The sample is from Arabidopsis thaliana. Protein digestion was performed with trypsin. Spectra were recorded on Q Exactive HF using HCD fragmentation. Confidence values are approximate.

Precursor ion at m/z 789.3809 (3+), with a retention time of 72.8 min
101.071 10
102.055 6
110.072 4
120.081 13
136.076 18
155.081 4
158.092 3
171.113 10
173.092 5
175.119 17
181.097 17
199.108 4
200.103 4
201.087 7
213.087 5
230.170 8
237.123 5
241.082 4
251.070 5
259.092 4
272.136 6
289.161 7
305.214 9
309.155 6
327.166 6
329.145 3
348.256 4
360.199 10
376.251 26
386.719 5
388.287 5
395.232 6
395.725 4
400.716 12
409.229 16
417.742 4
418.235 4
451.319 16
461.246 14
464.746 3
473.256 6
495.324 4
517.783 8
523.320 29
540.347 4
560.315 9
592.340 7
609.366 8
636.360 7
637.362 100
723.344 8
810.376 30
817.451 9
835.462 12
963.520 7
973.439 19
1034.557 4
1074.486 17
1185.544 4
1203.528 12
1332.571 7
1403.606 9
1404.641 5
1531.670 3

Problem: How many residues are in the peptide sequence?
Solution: Number of residues: 18.

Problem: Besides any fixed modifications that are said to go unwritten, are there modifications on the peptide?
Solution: Yes - a TMTpro tag on the N-terminus and dioxidation on M13.

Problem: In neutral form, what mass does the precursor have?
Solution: 2365.121 Da, found by subtracting 1.00728 from the m/z and multiplying the difference by 3.

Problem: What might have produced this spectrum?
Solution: [+304.2071]-AFNPTQAEETYSM[+31.9898]VTANR (0.90)

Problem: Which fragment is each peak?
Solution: b3 = 637.362; y7 = 810.376; b2 = 523.320; b1 = 376.251; y8 = 973.439; imm(Y) = 136.076; y9 = 1074.486; y1 = 175.119; int PT-H2O = 181.097; y4 = 461.246; imm(F) = 120.081; b5 = 835.462; y10 = 1203.528; int PT-CO = 171.113; y3 = 360.199; imm(Q) = 101.071; tag ion = 305.214; b5-H2O = 817.451; y12 = 1403.606; y5 = 560.315; y6 = 723.344; a3 = 609.366; y11 = 1332.571; int AE = 201.087; y2 = 289.161; b6 = 963.520; int PTQ-H2O = 309.155; imm(E) = 102.055; y2-NH3 = 272.136; int PTQ = 327.166; int SM[+31.9898] = 251.070; int TA = 173.092; int PT = 199.108; a1 = 348.256; int EE-H2O = 241.082; int TA-H2O = 155.081; int QA = 200.103; a2 = 495.324; int EE = 259.092; b7 = 1034.557; y13 = 1531.670; int QAE = 329.145; y1-NH3 = 158.092

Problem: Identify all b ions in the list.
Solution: b1, b2, b3, b5, b6 and b7.

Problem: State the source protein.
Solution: Photosystem II D2 protein (psbD, P56761), residues 235 to 252.

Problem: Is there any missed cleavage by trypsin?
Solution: None present.

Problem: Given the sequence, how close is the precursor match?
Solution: The calculated m/z equals 789.3800; accordingly, the error equals +1.2 ppm.